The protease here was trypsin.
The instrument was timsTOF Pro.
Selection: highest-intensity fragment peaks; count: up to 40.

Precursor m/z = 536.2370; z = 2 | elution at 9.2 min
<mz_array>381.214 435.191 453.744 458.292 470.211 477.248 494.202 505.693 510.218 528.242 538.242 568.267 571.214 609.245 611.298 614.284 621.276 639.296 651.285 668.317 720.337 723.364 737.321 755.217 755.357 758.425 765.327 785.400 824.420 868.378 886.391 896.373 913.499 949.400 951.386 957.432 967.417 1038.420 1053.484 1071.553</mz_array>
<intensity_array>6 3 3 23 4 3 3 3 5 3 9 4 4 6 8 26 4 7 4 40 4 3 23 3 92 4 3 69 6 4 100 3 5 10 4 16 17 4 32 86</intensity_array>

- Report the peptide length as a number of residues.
  It has 10 residues.

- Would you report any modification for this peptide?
  No.

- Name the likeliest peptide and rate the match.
  NAMSGTEYAK (0.99)

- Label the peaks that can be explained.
  y3 at 381.214 | y8-17^2+ at 435.191 | y9-18^2+ at 470.211 | y5 at 611.298 | y6-17 at 651.285 | y6 at 668.317 | y7 at 755.357 | y8-18 at 868.378 | y8 at 886.391 | y9 at 957.432

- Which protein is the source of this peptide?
  Small EDRK-rich factor-like N-terminal domain-containing protein (PDIGIT_LOCUS11787, A0A9W4UM13), residues 25 to 34.

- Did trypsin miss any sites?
  No missed cleavages.

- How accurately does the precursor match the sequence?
  Referenced to the computed m/z of 536.2424, the error is -10.1 ppm.